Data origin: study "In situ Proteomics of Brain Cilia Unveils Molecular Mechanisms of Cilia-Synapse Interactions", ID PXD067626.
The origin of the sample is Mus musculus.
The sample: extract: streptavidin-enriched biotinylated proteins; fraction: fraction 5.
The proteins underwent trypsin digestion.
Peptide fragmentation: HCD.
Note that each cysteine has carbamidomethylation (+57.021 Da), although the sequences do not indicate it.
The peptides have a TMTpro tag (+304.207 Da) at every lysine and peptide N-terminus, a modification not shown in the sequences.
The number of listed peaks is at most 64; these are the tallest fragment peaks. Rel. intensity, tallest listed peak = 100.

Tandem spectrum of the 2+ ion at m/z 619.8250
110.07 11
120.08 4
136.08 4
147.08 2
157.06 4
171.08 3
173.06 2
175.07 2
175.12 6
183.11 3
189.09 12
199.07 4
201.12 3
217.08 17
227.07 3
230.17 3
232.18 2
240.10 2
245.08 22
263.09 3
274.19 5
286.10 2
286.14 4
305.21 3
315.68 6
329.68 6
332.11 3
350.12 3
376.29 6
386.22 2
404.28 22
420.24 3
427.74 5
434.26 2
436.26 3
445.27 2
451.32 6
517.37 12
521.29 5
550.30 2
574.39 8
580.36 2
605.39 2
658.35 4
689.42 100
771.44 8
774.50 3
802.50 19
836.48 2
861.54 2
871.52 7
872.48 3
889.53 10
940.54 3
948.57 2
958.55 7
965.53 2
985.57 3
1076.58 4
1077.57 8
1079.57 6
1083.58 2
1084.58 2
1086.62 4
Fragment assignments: 263.09 (y2); 350.12 (y3); 404.28 (b1); 517.37 (b2); 574.39 (b3); 689.42 (b4); 802.50 (b5); 889.53 (b6); 245.08 (y2-H2O); 332.11 (y3-H2O); 871.52 (b6-H2O); 958.55 (b7-H2O); 376.29 (a1); 774.50 (a5); 861.54 (a6); 147.08 (int(SS-CO)); 157.06 (int(SS-H2O)); 173.06 (int(GD)); 175.07 (int(SS)); 183.11 (int(LS-H2O)); 189.09 (int(SE-CO)); 199.07 (int(SE-H2O)); 201.12 (int(LS)); 217.08 (int(SE)); 286.14 (int(LGD)); 305.21 (whole tag)
Assignment: VLGDLSSED
Estimated probability: 99%
Alternatives: none
Error: -0.6 ppm | Intensity explained: 67% | Bond coverage: 7 of 8 | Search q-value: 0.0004 | Protein's organism: Mus musculus | Termini: one end was not made by the enzyme